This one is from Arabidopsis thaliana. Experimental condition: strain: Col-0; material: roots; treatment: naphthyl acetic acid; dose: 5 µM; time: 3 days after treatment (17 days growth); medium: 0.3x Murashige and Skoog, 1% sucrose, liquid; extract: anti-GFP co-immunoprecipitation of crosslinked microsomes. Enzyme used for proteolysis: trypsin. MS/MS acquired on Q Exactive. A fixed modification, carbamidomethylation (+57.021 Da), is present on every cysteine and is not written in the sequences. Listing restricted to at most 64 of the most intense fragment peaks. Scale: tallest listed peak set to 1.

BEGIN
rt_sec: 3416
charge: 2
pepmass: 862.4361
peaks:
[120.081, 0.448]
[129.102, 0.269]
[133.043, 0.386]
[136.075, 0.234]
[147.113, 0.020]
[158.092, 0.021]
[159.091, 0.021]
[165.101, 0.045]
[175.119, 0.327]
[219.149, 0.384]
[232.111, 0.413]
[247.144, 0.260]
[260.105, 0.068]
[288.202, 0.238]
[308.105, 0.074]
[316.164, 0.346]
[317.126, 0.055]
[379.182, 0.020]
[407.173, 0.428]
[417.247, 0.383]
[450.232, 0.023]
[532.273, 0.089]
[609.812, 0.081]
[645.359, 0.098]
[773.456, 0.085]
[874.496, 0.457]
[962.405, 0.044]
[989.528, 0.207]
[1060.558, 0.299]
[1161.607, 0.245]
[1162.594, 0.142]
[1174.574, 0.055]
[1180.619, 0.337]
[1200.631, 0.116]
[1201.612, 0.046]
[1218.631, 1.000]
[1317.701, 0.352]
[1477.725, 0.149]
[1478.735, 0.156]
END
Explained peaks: 175.119: y1, 288.202: y2, 417.247: y3, 532.273: y4, 645.359: y5, 773.456: y6, 874.496: y7, 989.528: y8, 1060.558: y9, 1161.607: y10, 1218.631: y11, 609.812: y11^2, 1317.701: y12, 1477.725: y13, 247.144: b2, 407.173: b3, 158.092: y1-NH3, 1200.631: y11-H2O, 1201.612: y11-NH3, 1174.574: b11-H2O, 219.149: a2, 379.182: a3, 232.111: int. CV-CO, 260.105: int. CV, 308.105: int. FC, 317.126: int. CVG, 120.081: imm(F), 133.043: imm(C(cam)), 1478.735: y13+i
Proposed sequence: VFCVGTADTKLDELR
Est. probability: 99%
Alternative assignments: none
Modified residues: only the fixed ones
Elemental formula: C74H122N20O25S
Error: -2.0 ppm
Cleavages seen: 13 of 14
From protein: AT5G66420 protein (At5g66420, Q9FJZ7)
Residues: 8-22
Organism: Arabidopsis thaliana
Measured neutral mass: 1722.858 Da
Order taken from the database: V1-F2